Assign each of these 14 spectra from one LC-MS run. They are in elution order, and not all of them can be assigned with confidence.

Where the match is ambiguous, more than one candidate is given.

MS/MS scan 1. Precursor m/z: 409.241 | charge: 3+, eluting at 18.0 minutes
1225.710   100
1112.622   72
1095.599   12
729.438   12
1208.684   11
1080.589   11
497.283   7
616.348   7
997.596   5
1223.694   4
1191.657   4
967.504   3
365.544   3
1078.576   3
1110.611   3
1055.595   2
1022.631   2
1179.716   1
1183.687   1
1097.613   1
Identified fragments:
729.438  y(6)
1097.613  y(9)
497.283  b(4)
1080.589  y(9)-NH3
1225.710  precursor
Hits:
- KPRDVARRDL: 60%

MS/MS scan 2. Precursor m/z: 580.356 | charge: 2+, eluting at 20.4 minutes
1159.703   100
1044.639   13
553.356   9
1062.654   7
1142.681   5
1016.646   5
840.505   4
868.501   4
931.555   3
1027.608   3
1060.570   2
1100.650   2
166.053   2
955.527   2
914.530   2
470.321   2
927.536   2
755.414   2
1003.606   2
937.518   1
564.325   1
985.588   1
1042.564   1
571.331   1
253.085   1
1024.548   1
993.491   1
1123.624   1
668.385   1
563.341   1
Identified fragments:
1003.606  y(9)
931.555  b(8)
1044.639  b(9)
914.530  b(8)-NH3
1027.608  b(9)-NH3
1016.646  a(9)
1159.703  precursor
Hits:
- RPRPPQKALP: 90%

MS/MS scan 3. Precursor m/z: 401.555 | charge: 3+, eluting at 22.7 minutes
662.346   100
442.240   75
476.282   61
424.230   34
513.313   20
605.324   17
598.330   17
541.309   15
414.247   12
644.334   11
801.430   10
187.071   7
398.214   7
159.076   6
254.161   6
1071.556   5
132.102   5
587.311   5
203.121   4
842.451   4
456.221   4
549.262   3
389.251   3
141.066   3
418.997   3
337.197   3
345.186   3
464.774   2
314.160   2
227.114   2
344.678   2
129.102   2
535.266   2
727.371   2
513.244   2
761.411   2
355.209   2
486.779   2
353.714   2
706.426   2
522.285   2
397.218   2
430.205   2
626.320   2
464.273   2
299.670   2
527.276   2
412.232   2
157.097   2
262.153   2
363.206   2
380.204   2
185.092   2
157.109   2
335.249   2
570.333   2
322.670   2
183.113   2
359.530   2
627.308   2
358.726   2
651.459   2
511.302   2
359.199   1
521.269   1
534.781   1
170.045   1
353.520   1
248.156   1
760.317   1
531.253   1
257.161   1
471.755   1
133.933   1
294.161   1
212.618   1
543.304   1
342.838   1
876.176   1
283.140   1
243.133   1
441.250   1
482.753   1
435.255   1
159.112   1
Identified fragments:
132.102  y(1)
389.251  y(3)
476.282  y(4)
605.324  y(5)
662.346  y(6)
761.411  y(7)
254.161  b(2)
355.209  b(3)
442.240  b(4)
541.309  b(5)
598.330  b(6)
299.670  b(6)++
727.371  b(7)
1071.556  b(10)
587.311  y(5)-H2O
294.161  y(5)-H2O++
644.334  y(6)-H2O
322.670  y(6)-H2O++
337.197  b(3)-H2O
424.230  b(4)-H2O
212.618  b(4)-H2O++
262.153  b(5)-H2O++
527.276  b(10)-H2O++
414.247  a(4)
513.313  a(5)
570.333  a(6)
129.102  internal-VG-CO
157.097  internal-VG
159.076  internal-GE-CO
187.071  internal-GE
345.186  internal-SRT
430.205  internal-GESR
Hits:
- RPTSVGESRTL: 99%

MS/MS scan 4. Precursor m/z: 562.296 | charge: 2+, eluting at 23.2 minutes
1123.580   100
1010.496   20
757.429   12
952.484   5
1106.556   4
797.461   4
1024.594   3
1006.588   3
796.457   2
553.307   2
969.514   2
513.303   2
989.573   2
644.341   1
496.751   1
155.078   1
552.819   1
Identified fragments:
757.429  y(6)
969.514  y(8)
496.751  b(9)++
952.484  y(8)-NH3
1123.580  precursor
Hits:
- GPPDSPRREL: 90%

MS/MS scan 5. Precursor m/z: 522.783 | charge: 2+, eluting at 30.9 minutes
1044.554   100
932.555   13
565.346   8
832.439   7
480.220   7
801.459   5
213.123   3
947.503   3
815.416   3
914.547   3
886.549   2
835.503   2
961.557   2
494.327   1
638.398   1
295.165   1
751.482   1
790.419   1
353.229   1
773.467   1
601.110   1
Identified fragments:
213.123  y(2)
565.346  y(5)
480.220  b(4)
832.439  b(7)
815.416  b(7)-NH3
1044.554  precursor
Hits:
- [-17.0265]-QPRDPVRPP: 90%
Probably co-isolated: LPKKNGLYL [z=2] - y(2) 295.165, b(6) 638.398, b(7) 751.482, y(7) 835.503, b(8) 914.547, y(8) 932.555

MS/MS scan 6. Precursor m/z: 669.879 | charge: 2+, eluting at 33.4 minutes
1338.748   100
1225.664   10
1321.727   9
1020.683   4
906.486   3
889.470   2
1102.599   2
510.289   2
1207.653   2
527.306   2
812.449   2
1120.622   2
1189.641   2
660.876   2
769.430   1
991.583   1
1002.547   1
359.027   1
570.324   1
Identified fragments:
570.324  y(5)
812.449  y(7)
527.306  b(4)
769.430  b(6)
906.486  b(7)
510.289  b(8)++
1120.622  b(9)
1207.653  b(10)
889.470  b(7)-NH3
1002.547  b(8)-NH3
1189.641  b(10)-H2O
660.876  precursor-H2O++
1338.748  precursor
Hits:
- RVRDIEHLTSL: 99%

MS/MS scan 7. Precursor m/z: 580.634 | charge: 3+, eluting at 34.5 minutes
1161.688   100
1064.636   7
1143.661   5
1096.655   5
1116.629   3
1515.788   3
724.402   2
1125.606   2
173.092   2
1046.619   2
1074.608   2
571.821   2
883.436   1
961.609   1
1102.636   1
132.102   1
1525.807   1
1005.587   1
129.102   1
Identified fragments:
1515.788  y(13)
129.102  y(1)-H2O
Hits:
- SHPRYYISANVTGFK: 60%
- KGEKGSEGPTGPQGLQGL: 5%
The fragments do not clearly separate these candidates.

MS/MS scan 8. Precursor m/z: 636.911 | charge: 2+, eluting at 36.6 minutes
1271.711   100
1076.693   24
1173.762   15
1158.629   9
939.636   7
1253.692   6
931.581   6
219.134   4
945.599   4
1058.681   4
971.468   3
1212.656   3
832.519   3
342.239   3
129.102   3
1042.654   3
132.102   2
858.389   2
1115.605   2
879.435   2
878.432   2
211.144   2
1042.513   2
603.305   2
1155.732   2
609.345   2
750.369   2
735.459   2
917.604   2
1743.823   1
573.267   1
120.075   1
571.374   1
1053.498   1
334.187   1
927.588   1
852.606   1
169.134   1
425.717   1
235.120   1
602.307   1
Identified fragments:
132.102  y(1)
342.239  y(3)
852.606  y(7)
939.636  y(8)
1076.693  y(9)
1173.762  y(10)
334.187  b(3)
931.581  b(8)
571.374  b(10)++
1058.681  y(9)-H2O
1155.732  y(10)-H2O
169.134  a(2)
Hits:
- VPHSKRLLPLL: 99%

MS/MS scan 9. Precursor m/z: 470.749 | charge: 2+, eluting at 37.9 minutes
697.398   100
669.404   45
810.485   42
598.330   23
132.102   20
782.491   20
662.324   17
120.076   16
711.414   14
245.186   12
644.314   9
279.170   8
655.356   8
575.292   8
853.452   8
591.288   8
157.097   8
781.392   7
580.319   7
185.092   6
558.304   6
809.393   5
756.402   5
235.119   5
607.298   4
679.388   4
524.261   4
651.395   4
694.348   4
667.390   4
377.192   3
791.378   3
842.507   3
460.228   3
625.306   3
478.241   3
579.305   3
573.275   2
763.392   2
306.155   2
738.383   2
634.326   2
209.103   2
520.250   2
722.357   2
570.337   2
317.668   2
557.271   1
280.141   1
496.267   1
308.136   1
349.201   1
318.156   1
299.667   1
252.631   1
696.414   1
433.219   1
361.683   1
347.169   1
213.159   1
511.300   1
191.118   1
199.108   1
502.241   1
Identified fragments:
132.102  y(1)
279.170  y(2)
558.304  y(5)
655.356  y(6)
756.402  y(7)
853.452  y(8)
185.092  b(2)
520.250  b(5)
591.288  b(6)
662.324  b(7)
809.393  b(8)
502.241  b(5)-H2O
573.275  b(6)-H2O
644.314  b(7)-H2O
791.378  b(8)-H2O
157.097  a(2)
634.326  a(7)
781.392  a(8)
280.141  internal-HAA
306.155  internal-PHA
377.192  internal-PHAA
433.219  internal-PTPH
524.261  internal-PHAAF
575.292  internal-PTPHAA
Hits:
- SPTPHAAFL: 99%
Probably co-isolated: VPRSASVLL [z=2] - y(2) 245.186, b(5) 511.300, b(6) 598.330, b(7) 697.398, b(8) 810.485, y(8) 842.507

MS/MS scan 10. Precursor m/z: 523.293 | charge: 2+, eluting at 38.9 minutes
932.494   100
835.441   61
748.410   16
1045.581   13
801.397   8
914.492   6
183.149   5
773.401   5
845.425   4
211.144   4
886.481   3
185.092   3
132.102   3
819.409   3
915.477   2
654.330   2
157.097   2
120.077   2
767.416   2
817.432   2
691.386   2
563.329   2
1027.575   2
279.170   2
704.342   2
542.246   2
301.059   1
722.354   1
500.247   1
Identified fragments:
132.102  y(1)
279.170  y(2)
563.329  y(5)
691.386  y(6)
748.410  y(7)
835.441  y(8)
932.494  y(9)
211.144  b(2)
767.416  b(8)
914.492  b(9)
817.432  y(8)-H2O
183.149  a(2)
1045.581  precursor
157.097  internal-PS-CO
185.092  internal-PS
Hits:
- LPSGQRAGFL: 99%

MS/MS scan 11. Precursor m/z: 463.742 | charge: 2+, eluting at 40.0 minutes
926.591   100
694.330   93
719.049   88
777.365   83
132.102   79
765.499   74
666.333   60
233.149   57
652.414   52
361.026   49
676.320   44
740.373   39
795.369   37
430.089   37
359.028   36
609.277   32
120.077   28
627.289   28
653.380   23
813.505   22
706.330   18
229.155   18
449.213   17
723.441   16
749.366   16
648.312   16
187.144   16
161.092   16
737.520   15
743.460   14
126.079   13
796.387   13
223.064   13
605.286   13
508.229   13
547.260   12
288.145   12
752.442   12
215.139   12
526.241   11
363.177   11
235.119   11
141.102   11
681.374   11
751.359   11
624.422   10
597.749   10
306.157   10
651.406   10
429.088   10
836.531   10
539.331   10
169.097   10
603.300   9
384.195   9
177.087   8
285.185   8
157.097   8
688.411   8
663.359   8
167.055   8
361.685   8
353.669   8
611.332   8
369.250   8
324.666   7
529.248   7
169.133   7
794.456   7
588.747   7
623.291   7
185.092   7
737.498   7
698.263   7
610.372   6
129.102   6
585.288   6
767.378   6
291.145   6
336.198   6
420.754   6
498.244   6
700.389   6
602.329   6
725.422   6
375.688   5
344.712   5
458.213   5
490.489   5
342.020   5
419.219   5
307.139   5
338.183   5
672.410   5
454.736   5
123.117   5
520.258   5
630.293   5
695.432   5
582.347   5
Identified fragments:
132.102  y(1)
233.149  y(2)
169.097  b(2)
306.157  b(3)
363.177  b(4)
547.260  b(6)
694.330  b(7)
795.369  b(8)
215.139  y(2)-H2O
740.373  y(7)-H2O
419.219  y(8)-H2O++
288.145  b(3)-H2O
529.248  b(6)-H2O
676.320  b(7)-H2O
777.365  b(8)-H2O
141.102  a(2)
666.333  a(7)
767.378  a(8)
454.736  precursor-H2O++
623.291  internal-PHGPSF
Hits:
- APHGPSFTI: 99%

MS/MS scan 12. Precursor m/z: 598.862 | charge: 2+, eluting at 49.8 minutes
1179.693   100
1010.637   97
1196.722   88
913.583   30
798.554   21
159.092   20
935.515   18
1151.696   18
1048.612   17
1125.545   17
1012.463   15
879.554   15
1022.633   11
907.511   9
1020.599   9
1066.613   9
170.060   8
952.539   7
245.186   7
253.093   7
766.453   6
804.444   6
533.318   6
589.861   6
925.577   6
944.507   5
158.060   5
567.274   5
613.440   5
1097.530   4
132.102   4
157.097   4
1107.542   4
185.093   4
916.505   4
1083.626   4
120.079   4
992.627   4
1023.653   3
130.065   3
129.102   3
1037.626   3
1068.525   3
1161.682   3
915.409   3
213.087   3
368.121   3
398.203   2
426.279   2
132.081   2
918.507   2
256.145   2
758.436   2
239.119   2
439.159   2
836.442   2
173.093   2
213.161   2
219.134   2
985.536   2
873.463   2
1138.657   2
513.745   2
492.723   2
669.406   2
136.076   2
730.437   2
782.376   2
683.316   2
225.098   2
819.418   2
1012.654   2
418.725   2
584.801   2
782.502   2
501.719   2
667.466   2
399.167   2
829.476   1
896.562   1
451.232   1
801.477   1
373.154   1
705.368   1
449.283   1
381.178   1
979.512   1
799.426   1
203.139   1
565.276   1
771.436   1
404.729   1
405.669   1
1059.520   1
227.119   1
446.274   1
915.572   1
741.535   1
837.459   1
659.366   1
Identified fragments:
132.102  y(1)
245.186  y(2)
613.440  y(5)
741.535  y(6)
798.554  y(7)
913.583  y(8)
1010.637  y(9)
399.167  b(3)
952.539  b(8)
533.318  b(9)++
896.562  y(8)-NH3
992.627  y(9)-H2O
836.442  b(7)-NH3
418.725  b(7)-NH3++
935.515  b(8)-NH3
256.145  a(2)
589.861  precursor-H2O++
1196.722  precursor
398.203  internal-PDGK
159.092  imm(W)
Hits:
- WPDGKRIVLL: 99%

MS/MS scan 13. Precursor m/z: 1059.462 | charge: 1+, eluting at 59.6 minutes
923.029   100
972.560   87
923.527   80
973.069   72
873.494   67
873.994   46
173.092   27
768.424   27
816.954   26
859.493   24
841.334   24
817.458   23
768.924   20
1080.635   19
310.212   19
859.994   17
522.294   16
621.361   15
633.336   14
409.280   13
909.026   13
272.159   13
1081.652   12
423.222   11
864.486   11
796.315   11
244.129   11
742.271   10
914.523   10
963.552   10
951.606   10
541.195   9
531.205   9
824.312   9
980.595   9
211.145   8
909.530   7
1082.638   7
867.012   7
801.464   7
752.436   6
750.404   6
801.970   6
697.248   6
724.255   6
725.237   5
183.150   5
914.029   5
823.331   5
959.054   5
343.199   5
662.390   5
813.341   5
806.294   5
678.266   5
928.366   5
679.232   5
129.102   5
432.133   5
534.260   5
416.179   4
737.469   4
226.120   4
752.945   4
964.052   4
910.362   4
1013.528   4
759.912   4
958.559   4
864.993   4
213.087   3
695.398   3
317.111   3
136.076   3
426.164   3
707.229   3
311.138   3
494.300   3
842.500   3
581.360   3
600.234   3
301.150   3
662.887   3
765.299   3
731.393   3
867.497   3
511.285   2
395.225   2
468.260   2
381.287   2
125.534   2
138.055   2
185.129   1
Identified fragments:
311.138  b(2)
426.164  b(3)
541.195  b(4)
742.271  b(6)
841.334  b(7)
928.366  b(8)
724.255  b(6)-H2O
725.237  b(6)-NH3
823.331  b(7)-H2O
824.312  b(7)-NH3
910.362  b(8)-H2O
813.341  a(7)
136.076  imm(Y)
Hits:
- YFDDSNVSL: 90%

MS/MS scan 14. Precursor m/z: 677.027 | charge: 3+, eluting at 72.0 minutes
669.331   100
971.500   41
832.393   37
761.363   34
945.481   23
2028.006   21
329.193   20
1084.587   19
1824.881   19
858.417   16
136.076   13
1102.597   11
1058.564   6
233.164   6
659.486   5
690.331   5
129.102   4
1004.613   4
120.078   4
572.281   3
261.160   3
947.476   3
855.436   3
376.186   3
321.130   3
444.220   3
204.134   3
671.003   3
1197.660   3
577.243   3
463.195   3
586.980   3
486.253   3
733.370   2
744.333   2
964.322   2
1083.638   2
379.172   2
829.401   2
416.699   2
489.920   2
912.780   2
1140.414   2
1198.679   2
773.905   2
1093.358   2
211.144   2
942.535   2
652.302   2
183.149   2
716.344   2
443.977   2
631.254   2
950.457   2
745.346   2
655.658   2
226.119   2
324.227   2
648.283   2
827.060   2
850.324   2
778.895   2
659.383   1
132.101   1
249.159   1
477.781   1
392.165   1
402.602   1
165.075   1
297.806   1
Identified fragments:
329.193  y(3)
444.220  y(4)
572.281  y(5)
669.331  y(6)
832.393  y(7)
416.699  y(7)++
945.481  y(8)
1058.564  y(9)
463.195  b(4)
648.283  b(6)
761.363  b(7)
858.417  b(8)
971.500  b(9)
1084.587  b(10)
1197.660  b(11)
652.302  y(6)-NH3
631.254  b(6)-NH3
744.333  b(7)-NH3
733.370  a(7)
183.149  internal-IP-CO
211.144  internal-IP
226.119  internal-PQ
324.227  internal-IPL
392.165  internal-PFM[+15.9949]
577.243  internal-PFM[+15.9949]AN
690.331  internal-PFM[+15.9949]ANI
136.076  imm(Y)
Hits:
- APFM[+15.9949]ANIPLLLYPQDGPR: 99%

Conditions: Derived from Homo sapiens. The sample: strain: C1R.B*07:02; material: B-lymphoblastoid cells; genotype: transfected with HLA-B*07:02; treatment: uninfected; extract: HLA class I peptides immunopurified with W6/32 antibody; fraction: pool 8. The peptides went into the measurement without being digested by a protease. The data come from Q Exactive.